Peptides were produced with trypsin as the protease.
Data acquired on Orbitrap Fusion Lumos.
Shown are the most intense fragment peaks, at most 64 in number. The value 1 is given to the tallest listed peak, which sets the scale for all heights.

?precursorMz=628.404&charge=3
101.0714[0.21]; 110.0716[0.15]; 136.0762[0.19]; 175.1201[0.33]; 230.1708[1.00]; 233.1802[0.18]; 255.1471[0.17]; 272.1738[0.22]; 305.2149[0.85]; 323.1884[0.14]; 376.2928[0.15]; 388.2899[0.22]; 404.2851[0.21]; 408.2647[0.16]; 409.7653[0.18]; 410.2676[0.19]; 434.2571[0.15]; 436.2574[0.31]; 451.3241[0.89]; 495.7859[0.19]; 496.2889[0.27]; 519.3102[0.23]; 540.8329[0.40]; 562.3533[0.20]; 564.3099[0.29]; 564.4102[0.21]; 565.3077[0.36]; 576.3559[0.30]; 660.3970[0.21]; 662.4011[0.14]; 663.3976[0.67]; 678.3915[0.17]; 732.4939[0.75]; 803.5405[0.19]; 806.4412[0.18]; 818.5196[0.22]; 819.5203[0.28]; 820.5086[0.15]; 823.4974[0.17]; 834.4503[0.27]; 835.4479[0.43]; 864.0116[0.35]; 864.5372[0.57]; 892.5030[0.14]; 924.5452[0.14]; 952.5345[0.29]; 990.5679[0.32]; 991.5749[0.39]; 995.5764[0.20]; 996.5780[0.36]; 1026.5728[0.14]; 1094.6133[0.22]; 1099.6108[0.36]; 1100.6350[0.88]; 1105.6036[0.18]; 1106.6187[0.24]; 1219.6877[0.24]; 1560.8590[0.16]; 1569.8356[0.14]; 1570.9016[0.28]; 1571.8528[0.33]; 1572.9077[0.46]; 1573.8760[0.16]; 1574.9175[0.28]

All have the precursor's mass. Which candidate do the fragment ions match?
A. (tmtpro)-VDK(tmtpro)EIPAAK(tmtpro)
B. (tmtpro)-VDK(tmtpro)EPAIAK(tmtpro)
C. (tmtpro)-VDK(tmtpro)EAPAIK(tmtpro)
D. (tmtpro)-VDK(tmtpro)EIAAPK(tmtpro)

C, i.e. (tmtpro)-VDK(tmtpro)EAPAIK(tmtpro).

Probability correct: 0.99
Peak identities: 305.2149 = cleaved tag | 376.2928 = a1 | 404.2851 = b1 | 451.3241 = y1 | 519.3102 = b2 | 540.8329 = b4^2 | 564.4102 = y2 | 576.3559 = b5^2 | 660.3970 = b7^2 | 732.4939 = y4 | 803.5405 = y5